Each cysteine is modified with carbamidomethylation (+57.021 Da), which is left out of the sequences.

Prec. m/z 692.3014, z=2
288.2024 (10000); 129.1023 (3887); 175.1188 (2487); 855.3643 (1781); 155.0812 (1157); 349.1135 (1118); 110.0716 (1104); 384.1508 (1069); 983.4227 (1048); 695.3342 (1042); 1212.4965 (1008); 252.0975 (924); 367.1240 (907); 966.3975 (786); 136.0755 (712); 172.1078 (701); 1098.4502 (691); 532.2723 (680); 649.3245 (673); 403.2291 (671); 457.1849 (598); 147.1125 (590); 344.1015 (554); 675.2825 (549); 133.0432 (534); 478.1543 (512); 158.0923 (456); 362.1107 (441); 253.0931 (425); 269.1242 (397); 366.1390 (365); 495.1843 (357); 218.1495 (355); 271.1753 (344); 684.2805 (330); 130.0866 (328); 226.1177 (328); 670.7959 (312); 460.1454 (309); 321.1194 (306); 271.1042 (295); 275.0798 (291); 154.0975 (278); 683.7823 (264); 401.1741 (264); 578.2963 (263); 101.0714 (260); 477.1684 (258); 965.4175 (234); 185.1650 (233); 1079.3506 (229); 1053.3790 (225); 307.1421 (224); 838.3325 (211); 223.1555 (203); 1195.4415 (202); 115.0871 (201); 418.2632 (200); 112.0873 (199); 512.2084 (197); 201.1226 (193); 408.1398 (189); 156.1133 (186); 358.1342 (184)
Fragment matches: 175.1188 is y1 +R; 288.2024 is y2 +I; 403.2291 is y3 +D; 532.2723 is y4 +E; 695.3342 is y5 +Y; 855.3643 is y6 +C; 983.4227 is y7 +Q; 1098.4502 is y8 +D; 1212.4965 is y9 +N; 172.1078 is b1 +(+43.01)-K; 401.1741 is b3 +ND; 158.0923 is y1-NH3; 271.1753 is y2-NH3; 838.3325 is y6-NH3; 965.4175 is y7-H2O; 966.3975 is y7-NH3; 269.1242 is b2-NH3; 384.1508 is b3-NH3; 512.2084 is b4-NH3; 683.7823 is p-NH3^2; 358.1342 is internal-NDQ; 408.1398 is internal-YED; 101.0714 is imm Q; 112.0873 is imm R-NH3; 133.0432 is imm C(cam); 136.0755 is imm Y; 684.2805 is p-NH3^2+i
Candidates, best first: {"(+43.01)-KNDQCYEDIR": "99%"}
Mods: carbamylation on the N-terminus
Chemical formula: C55H86N18O22S
Calculated monoisotopic mass: 1382.5885 Da
Error: -0.2 ppm
Protein's organism: Homo sapiens
Neutral mass: 1382.588 Da
Order taken from the database: none

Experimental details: Species of origin: Homo sapiens. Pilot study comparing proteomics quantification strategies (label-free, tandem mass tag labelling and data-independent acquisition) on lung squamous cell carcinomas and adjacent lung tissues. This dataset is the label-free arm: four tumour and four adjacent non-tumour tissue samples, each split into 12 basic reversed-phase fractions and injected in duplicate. Method used for fragmentation: HCD.